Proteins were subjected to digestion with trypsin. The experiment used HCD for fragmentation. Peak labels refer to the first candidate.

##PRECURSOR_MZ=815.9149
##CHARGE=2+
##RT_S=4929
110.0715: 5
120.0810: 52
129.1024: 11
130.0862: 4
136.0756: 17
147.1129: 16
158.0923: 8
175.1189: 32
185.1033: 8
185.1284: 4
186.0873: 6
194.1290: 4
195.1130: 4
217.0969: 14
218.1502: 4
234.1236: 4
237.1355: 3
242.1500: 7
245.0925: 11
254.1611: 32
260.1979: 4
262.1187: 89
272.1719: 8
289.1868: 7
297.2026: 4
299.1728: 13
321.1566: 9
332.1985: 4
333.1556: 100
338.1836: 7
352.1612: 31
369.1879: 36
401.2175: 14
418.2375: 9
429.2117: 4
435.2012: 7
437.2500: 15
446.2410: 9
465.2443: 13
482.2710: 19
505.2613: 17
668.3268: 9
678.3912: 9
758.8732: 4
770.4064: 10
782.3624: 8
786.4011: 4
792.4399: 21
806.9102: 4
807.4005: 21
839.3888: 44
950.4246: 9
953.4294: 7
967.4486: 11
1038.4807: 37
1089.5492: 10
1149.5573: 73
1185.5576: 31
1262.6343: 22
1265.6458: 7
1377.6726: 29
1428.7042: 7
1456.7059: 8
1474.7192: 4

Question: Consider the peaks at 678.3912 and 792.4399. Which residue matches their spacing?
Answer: The gap is 114.0487, which matches asparagine (N), residue mass 114.0429.

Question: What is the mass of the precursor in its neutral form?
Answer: 1629.815 Da, where the mass equals 2 times (m/z − 1.00728).

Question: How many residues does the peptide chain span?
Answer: 13 residues long.

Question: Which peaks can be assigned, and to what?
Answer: 175.12 y1; 338.18 y2; 839.39 y6; 953.43 y7; 1149.56 y9; 1262.63 y10; 1377.67 y11; 254.16 b2; 369.19 b3; 482.27 b4; 678.39 b6; 792.44 b7; 1456.71 b12; 158.09 y1-17; 321.16 y2-17; 758.87 y12-17^2; 237.14 b2-17; 352.16 b3-17; 465.24 b4-17; 1428.70 a12; 806.91 precursor-18^2; 807.40 precursor-17^2; 136.08 immonium Y

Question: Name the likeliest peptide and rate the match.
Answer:
1. PRDIPVNPMC[Carbamidomethyl]IYR 0.99

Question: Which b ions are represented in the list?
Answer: b2, b3, b4, b6, b7 and b12.

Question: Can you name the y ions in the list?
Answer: y1, y2, y6, y7, y9, y10 and y11.

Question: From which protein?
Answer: Antithrombin-III (SERPINC1, P41361, Bos taurus), residues 45 to 57.

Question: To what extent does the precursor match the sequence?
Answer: The calculated m/z equals 815.9133; accordingly, the error equals +2.0 ppm.